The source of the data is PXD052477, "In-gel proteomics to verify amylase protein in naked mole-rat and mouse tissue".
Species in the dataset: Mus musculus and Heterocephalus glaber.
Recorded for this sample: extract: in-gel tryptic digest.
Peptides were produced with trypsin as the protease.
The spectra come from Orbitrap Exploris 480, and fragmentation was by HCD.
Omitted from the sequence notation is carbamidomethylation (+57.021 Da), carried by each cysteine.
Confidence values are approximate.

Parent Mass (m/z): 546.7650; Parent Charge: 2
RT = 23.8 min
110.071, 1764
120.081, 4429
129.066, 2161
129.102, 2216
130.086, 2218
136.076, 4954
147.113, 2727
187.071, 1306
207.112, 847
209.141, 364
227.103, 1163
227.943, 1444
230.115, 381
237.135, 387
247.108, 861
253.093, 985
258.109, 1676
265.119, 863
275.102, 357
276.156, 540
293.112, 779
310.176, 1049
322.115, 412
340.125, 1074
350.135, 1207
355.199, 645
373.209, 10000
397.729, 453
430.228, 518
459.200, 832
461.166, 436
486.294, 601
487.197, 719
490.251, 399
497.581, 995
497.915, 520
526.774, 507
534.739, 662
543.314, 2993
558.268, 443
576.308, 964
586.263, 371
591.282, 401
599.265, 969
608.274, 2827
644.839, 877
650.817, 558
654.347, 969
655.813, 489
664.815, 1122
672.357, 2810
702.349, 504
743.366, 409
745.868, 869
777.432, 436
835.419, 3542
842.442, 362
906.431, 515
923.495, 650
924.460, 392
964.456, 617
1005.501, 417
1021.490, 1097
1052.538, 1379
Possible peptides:
  AGEYEGLPEK: 0.99
Modifications: none; Chemical formula: C48H73N11O18; Theoretical neutral mass: 1091.5135 Da; Precursor mass error: +1.8 ppm; Matched intensity: 55%; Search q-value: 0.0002; Observed mass: 1091.515 Da; Order not shown by the fragments: none
Fragment ions: 129.066 (b2), 129.102 (y1-H2O), 130.086 (y1-NH3), 136.076 (Imm-Y), 147.113 (y1), 187.071 (int. GE), 227.103 (int. PE), 230.115 (a3), 258.109 (b3), 265.119 (int. EY-CO), 275.102 (int. EY-H2O), 276.156 (y2), 293.112 (int. EY), 355.199 (y3-H2O), 373.209 (y3), 486.294 (y4), 543.314 (y5), 654.347 (y6-H2O), 672.357 (y6), 835.419 (y7), 964.456 (y8), 1021.490 (y9)
Probably co-isolated: FSDHVEEGRASIYK (3+, m/z 546.60): 310.176 (y2), 350.135 (b3), 487.197 (b4), 586.263 (b5), 923.495 (y8), 1052.538 (y9)